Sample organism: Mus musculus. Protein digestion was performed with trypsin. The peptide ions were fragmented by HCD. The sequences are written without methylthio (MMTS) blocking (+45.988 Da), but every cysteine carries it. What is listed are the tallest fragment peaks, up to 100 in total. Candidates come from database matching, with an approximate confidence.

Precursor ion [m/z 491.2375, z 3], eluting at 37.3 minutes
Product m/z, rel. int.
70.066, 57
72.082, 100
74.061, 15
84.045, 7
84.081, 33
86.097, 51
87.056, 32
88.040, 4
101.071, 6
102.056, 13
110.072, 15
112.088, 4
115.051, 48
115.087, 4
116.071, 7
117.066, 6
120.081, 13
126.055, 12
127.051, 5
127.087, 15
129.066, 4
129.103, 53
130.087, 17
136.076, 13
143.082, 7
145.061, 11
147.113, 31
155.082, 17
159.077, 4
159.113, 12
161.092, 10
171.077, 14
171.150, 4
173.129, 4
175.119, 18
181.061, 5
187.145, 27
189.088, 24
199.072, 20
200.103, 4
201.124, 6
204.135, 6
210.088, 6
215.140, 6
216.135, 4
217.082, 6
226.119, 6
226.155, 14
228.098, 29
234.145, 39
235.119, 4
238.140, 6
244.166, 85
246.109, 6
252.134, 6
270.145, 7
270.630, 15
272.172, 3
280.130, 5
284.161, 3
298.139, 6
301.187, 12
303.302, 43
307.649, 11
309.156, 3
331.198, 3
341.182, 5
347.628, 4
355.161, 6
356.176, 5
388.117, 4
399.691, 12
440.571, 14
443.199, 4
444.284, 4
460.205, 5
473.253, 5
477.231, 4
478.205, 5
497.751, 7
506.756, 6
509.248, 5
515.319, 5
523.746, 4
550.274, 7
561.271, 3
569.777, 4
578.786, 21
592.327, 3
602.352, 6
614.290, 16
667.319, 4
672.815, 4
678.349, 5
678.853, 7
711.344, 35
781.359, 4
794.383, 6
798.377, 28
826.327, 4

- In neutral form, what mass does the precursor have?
  1470.691 Da, from (m/z − 1.00728) × 3.

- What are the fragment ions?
  70.066,immonium P
72.082,immonium V
74.061,y1++
84.045,immonium E-H2O
84.081,immonium K-NH3
86.097,immonium L/I
88.040,immonium D
101.071,immonium Q
102.056,a1+
110.072,immonium H
117.066,int(GS-CO)
127.051,int(GS-H2O)
129.103,y1-H2O+
130.087,y1-NH3+
145.061,int(GS)
147.113,y1+
173.129,int(LS-CO)
187.145,int(TL-CO)
189.088,a2+
199.072,b2-H2O+
201.124,int(LS)
215.140,int(TL)
216.135,y2-H2O+
217.082,b2+
228.098,int(GST-H2O)
234.145,y2+
235.119,int(PH)
246.109,int(GST)
298.139,b3-H2O+
307.649,y5++
355.161,b4-H2O+
356.176,y6++
399.691,y7++
460.205,b5+
477.231,y4+
478.205,int(PHQD)
497.751,y9-H2O++
506.756,y9++
550.274,y10++
569.777,y11-H2O++
578.786,y11++
614.290,y5+
711.344,y6+
798.377,y7+

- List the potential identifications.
  * ESVGSTLSPHQDSK (99%)

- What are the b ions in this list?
  b2 and b5.